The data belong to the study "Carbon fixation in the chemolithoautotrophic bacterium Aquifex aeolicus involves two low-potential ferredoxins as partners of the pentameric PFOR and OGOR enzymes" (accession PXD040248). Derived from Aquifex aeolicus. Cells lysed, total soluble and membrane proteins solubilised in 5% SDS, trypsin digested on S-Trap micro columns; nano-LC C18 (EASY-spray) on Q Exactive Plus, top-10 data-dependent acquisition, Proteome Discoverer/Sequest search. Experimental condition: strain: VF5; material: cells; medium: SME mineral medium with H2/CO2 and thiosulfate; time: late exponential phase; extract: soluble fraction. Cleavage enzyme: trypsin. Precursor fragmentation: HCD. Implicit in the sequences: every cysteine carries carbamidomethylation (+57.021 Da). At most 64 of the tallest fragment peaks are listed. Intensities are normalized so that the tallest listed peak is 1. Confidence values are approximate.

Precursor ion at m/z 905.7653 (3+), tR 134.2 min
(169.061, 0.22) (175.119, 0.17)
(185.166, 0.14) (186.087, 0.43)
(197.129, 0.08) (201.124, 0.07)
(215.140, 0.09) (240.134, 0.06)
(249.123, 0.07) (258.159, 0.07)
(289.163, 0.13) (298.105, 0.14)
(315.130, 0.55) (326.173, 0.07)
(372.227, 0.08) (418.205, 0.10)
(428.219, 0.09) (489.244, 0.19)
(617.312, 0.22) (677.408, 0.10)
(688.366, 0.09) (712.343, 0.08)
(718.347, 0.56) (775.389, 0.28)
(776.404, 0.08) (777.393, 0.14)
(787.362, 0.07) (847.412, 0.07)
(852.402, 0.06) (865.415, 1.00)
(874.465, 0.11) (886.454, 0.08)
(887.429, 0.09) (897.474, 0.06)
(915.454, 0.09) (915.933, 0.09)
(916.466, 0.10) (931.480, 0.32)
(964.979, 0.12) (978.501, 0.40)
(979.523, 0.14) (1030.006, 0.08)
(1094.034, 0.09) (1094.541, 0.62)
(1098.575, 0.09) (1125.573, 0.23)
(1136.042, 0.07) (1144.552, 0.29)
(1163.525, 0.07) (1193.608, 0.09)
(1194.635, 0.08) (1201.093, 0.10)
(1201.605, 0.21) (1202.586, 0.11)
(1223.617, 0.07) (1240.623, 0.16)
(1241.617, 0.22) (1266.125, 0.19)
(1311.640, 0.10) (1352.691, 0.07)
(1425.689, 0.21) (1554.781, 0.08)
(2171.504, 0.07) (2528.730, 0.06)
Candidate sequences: {"GQEITEEVFEKNADFIFTQAENR": 0.99}
Modifications: none | Theoretical neutral mass: 2714.2824 Da | Share of listed intensity explained: 58% | Bonds covered: 18 of 22 | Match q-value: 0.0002 | Species: Aquifex aeolicus | Precursor neutral mass: 2714.274 Da
Identified fragments: 169.061 [b2-NH3] | 175.119 [y1] | 186.087 [b2] | 197.129 [IT-H2O internal] | 215.140 [IT internal] | 249.123 [FT internal] | 289.163 [y2] | 298.105 [b3-NH3] | 315.130 [b3] | 418.205 [y3] | 428.219 [b4] | 489.244 [y4] | 617.312 [y5] | 718.347 [y6] | 777.393 [y13++] | 787.362 [b7] | 847.412 [y7-H2O] | 865.415 [y7] | 915.454 [y15++] | 964.979 [y16++] | 978.501 [y8] | 1094.034 [y18++] | 1125.573 [y9] | 1136.042 [y19-NH3++] | 1144.552 [y19++] | 1201.093 [y20++] | 1311.640 [y11] | 1425.689 [y12]